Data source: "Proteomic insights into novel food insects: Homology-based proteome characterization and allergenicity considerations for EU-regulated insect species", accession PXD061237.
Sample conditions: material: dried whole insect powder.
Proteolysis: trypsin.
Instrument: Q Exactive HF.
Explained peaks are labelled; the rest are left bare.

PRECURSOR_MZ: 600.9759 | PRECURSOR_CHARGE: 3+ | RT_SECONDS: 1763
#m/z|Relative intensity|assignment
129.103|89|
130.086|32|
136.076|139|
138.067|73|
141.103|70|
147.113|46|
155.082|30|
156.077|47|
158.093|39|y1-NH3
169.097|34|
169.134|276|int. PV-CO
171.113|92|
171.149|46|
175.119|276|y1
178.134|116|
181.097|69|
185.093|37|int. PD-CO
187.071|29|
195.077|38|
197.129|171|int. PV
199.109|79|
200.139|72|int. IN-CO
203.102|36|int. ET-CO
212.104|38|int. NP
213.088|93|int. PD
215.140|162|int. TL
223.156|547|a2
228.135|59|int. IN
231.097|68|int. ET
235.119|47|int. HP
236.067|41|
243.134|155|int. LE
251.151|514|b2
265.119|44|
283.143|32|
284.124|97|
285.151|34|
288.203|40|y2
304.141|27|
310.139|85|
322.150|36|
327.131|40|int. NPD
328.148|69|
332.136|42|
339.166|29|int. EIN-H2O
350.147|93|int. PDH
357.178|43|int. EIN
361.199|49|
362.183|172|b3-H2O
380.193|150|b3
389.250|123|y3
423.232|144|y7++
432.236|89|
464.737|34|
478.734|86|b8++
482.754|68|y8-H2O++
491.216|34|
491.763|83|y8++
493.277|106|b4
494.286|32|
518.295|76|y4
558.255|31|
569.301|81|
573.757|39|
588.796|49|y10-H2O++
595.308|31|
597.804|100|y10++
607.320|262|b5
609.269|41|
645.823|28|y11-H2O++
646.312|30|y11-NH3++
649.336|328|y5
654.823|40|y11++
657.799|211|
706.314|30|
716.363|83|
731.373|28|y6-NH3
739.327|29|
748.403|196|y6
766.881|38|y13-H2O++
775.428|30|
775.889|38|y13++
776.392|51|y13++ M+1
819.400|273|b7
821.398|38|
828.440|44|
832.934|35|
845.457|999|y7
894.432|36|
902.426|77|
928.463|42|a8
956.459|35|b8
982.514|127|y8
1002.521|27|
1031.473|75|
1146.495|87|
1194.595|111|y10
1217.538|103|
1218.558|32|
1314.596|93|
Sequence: HLEINPDHPVMETLR
Confidence: 99%
PTMs: none
Mass error: +3.9 ppm
Source protein: Heat shock protein 83 (Q6SXP5)
Location: 619-633
Neutral mass: 1799.906 Da
Order taken from the database: H1-L2, P6-D7